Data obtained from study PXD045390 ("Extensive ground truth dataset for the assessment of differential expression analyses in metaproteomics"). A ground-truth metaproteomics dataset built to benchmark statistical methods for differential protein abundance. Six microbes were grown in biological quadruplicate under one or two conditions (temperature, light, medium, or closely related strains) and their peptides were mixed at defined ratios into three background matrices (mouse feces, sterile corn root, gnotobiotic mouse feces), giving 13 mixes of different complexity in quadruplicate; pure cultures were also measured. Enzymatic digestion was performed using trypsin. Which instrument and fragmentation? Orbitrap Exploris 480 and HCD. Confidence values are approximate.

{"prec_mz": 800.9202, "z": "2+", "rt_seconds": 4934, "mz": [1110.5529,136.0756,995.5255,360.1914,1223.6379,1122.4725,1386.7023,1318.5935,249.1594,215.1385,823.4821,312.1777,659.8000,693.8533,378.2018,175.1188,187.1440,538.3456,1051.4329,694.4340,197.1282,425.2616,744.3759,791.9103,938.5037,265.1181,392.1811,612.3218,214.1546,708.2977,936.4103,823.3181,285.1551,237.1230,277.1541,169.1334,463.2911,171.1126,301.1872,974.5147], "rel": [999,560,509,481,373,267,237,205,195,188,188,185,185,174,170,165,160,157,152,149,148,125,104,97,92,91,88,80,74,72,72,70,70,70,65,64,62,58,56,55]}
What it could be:
1. ITYIDGDEGVLLHR, confident
Chemical formula: C71H113N19O23
Theoretical neutral mass: 1599.8257 Da
Precursor mass error: +0.1 ppm
Matched intensity: 80%
Bonds covered: 12 of 13
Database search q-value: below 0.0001
Precursor neutral mass: 1599.826 Da
Explained peaks:
136.0756 immonium Y
175.1188 y(1)
187.1440 a(2)
197.1282 b(2)-18
215.1385 b(2)
237.1230 TY-28 internal
249.1594 YI-28 internal
265.1181 TY internal
277.1541 YI internal
312.1777 y(2)
360.1914 b(3)-18
378.2018 b(3)
392.1811 YID internal
425.2616 y(3)
538.3456 y(4)
612.3218 y(11)^2
693.8533 y(12)^2
694.4340 y(6)
744.3759 y(13)^2
791.9103 parent-18^2
823.4821 y(7)
938.5037 y(8)
995.5255 y(9)
1110.5529 y(10)
1223.6379 y(11)
1386.7023 y(12)